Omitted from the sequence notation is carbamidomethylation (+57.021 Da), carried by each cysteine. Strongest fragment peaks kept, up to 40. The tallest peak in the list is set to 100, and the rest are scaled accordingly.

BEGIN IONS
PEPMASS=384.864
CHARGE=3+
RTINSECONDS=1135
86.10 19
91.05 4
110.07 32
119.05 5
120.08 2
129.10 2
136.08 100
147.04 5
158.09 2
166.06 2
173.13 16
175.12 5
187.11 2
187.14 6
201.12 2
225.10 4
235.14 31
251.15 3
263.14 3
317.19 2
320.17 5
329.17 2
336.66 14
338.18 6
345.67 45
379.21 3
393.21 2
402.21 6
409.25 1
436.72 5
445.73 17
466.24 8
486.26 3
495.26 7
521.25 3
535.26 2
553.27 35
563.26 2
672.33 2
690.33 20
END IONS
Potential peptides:
1. YVSIHSSGFR	0.99
Monoisotopic mass: 1151.5724 Da | Explained intensity: 92% | Cleavages seen: 8 of 9
Ion assignments:
175.12  y1+
379.21  y3+
466.24  y4+
553.27  y5+
690.33  y6+
345.67  y6++
402.21  y7++
445.73  y8++
495.26  y9++
263.14  b2+
158.09  y1-NH3+
535.26  y5-H2O+
672.33  y6-H2O+
336.66  y6-H2O++
393.21  y7-H2O++
436.72  y8-H2O++
486.26  y9-H2O++
235.14  a2+
173.13  SI-CO internal
187.11  VS internal
201.12  SI internal
225.10  HS internal
251.15  IH internal
320.17  SIH-H2O internal
338.18  SIH internal
86.10  imm L/I
110.07  imm H
120.08  imm F
136.08  imm Y

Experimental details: The sample comes from Homo sapiens. Conditions of this sample: run type: fraction series; strain: Hep3B; material: cells; health: hepatocellular carcinoma; method: Q Exactive, data-dependent LC-MS/MS; fraction: fraction 8. Spectra were acquired by HCD fragmentation.